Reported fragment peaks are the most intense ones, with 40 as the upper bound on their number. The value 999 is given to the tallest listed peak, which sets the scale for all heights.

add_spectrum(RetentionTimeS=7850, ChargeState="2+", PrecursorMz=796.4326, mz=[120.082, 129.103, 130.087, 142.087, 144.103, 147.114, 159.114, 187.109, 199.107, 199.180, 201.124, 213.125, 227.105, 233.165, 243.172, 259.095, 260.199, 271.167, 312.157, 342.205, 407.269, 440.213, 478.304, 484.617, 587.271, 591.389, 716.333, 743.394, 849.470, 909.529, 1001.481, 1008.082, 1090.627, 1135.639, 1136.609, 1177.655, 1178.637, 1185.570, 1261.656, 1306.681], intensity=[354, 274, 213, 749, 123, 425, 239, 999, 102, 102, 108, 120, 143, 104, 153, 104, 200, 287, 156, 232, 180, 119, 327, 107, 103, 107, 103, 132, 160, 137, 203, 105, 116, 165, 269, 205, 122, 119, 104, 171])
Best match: K[+58.0055]VESLQEEIAFLK
Probability: 75%
Observed mass: 1590.851 Da
Identified fragments: Imm-F 120.082, y(1)-18 129.103, y(1)-17 130.087, y(1) 147.114, a(1) 159.114, y(2)-17 243.172, y(2) 260.199, y(3) 407.269, y(4) 478.304, y(5) 591.389, b(6) 743.394, y(7) 849.470, b(8) 1001.481, y(9) 1090.627, y(10) 1177.655, y(11) 1306.681

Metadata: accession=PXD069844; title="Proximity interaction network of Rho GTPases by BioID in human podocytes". Biological source: Homo sapiens. Sample details: material: immortalized podocytes, streptavidin pulldown; treatment: BioID bait Cdc42; genotype: nucleotide-free mutant. Digested with trypsin. Acquisition was done on Orbitrap Fusion.